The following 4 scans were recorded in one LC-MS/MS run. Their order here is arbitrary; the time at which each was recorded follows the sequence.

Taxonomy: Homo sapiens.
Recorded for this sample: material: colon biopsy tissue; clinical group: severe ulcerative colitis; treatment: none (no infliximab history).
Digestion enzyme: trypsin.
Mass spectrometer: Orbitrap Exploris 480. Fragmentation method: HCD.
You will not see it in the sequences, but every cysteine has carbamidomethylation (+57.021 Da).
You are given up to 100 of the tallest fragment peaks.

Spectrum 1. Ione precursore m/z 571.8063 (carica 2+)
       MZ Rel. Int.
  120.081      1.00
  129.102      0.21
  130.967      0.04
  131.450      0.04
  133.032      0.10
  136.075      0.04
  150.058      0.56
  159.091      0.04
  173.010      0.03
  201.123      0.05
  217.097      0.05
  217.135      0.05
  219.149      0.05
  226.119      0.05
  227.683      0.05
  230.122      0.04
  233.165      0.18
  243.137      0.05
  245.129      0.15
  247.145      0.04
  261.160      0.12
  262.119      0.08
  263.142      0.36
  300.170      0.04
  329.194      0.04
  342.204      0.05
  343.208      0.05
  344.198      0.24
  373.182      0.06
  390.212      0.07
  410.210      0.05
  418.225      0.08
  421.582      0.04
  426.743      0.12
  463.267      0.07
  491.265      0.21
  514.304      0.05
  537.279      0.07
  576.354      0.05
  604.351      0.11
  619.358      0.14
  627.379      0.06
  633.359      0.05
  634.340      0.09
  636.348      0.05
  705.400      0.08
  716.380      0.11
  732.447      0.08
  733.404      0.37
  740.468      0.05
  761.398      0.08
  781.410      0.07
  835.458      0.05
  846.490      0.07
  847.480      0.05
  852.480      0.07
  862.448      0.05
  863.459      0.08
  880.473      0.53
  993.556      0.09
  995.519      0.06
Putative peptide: FNKPFVFLM
Probability: 99%
Ions assigned: 150.058 = y1, 263.142 = y2, 410.210 = y3, 262.119 = b2, 390.212 = b3, 634.340 = b5, 733.404 = b6, 880.473 = b7, 993.556 = b8, 491.265 = y4-H2O, 373.182 = b3-NH3, 716.380 = b6-NH3, 852.480 = a7, 217.135 = internal PF-CO, 219.149 = internal FV-CO, 233.165 = internal FL-CO, 245.129 = internal PF, 247.145 = internal FV, 261.160 = internal FL, 344.198 = internal PFV, 604.351 = internal PFVFL, 120.081 = immonium F
Eluted at 79.9 min

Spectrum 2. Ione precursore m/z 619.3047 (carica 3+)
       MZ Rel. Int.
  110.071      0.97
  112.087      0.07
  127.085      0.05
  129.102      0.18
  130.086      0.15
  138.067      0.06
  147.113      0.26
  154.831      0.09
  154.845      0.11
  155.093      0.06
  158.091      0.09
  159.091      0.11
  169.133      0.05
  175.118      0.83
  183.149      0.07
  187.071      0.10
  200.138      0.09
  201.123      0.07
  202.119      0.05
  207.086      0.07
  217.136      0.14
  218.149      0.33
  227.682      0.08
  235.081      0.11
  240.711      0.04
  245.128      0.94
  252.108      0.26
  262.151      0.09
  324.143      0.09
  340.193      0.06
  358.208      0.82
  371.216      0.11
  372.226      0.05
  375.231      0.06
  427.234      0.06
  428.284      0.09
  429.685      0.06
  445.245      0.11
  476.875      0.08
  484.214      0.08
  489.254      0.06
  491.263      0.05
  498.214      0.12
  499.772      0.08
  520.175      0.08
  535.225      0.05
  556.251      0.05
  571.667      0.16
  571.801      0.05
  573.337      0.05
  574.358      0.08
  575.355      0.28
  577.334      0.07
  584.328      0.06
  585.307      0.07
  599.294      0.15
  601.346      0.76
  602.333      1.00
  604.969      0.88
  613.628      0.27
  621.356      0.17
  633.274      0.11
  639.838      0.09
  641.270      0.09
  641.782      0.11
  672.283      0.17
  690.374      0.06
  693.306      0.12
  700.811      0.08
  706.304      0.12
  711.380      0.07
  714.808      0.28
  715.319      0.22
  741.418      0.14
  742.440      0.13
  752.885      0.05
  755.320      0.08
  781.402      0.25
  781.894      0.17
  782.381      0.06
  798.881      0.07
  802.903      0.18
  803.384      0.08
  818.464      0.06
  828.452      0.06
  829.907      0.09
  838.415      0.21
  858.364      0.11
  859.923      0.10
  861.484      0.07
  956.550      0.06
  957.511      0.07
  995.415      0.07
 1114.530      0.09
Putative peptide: HNGPEHWHK[+43.0058]DFPIAK
Probability: 90%
Ions assigned: 147.113 = y1, 218.149 = y2, 428.284 = y4, 575.355 = y5, 690.374 = y6, 861.484 = y7, 499.772 = y8²⁺, 802.903 = y13²⁺, 859.923 = y14²⁺, 252.108 = b2, 535.225 = b5, 672.283 = b6, 858.364 = b7, 429.685 = b7²⁺, 995.415 = b8, 498.214 = b8²⁺, 641.270 = b10²⁺, 714.808 = b11²⁺, 129.102 = y1-H2O, 130.086 = y1-NH3, 200.138 = y2-H2O, 201.123 = y2-NH3, 491.263 = y8-NH3²⁺, 235.081 = b2-NH3, 706.304 = b11-NH3²⁺, 613.628 = precursor-NH3³⁺, 358.208 = internal FPI, 110.071 = immonium H, 159.091 = immonium W
Eluted at 25.4 min

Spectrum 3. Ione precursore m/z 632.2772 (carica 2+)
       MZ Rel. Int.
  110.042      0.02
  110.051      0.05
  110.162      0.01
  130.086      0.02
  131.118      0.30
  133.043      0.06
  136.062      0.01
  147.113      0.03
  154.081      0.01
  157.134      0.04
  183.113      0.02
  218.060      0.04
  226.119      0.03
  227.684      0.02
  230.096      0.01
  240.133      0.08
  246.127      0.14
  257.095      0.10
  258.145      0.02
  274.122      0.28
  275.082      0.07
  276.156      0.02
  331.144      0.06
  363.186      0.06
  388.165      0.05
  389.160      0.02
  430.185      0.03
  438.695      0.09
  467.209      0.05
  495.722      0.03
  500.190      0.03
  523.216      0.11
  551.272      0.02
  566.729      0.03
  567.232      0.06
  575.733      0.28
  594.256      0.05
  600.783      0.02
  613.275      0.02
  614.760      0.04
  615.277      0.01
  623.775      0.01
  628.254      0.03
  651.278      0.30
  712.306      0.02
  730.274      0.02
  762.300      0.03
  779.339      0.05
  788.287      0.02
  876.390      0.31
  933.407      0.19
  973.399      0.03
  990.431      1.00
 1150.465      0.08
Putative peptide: LCGGPQGACSEK
Probability: 99%
Ions assigned: 147.113 = y1, 276.156 = y2, 363.186 = y3, 523.216 = y4, 594.256 = y5, 651.278 = y6, 779.339 = y7, 876.390 = y8, 438.695 = y8²⁺, 933.407 = y9, 467.209 = y9²⁺, 990.431 = y10, 495.722 = y10²⁺, 1150.465 = y11, 575.733 = y11²⁺, 274.122 = b2, 331.144 = b3, 388.165 = b4, 613.275 = b6, 130.086 = y1-NH3, 258.145 = y2-H2O, 762.300 = y7-NH3, 430.185 = y8-NH3²⁺, 973.399 = y10-NH3, 566.729 = y11-H2O²⁺, 246.127 = a2, 218.060 = internal CG, 226.119 = internal PQ, 275.082 = internal CGG, 133.043 = immonium C(cam)
Eluted at 6.7 min

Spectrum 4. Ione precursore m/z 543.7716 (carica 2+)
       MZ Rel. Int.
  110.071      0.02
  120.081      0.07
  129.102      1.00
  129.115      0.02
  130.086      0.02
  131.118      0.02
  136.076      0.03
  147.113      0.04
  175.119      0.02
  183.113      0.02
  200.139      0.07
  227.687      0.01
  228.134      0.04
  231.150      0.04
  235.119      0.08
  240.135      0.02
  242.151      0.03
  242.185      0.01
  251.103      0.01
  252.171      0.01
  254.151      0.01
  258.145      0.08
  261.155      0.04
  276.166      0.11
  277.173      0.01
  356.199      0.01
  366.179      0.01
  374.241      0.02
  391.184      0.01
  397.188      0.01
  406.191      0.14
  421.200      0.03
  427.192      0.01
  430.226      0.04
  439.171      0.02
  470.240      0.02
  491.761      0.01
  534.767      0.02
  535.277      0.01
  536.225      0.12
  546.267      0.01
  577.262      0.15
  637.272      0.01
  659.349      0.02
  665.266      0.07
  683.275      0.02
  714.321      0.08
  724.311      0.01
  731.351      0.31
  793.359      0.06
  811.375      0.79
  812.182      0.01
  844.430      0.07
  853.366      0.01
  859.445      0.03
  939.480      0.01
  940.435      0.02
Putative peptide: FKPHWDEK
Probability: 99%
Ions assigned: 147.113 = y1, 391.184 = y3, 577.262 = y4, 714.321 = y5, 939.480 = y7, 470.240 = y7²⁺, 276.166 = b2, 811.375 = b6, 406.191 = b6²⁺, 940.435 = b7, 129.102 = y1-H2O, 130.086 = y1-NH3, 258.145 = y2-H2O, 793.359 = y6-H2O, 356.199 = b3-NH3, 397.188 = b6-H2O²⁺, 534.767 = precursor-H2O²⁺, 235.119 = internal PH, 421.200 = internal PHW, 439.171 = internal HWD, 536.225 = internal PHWD, 665.266 = internal PHWDE, 110.071 = immonium H, 120.081 = immonium F
Eluted at 10.8 min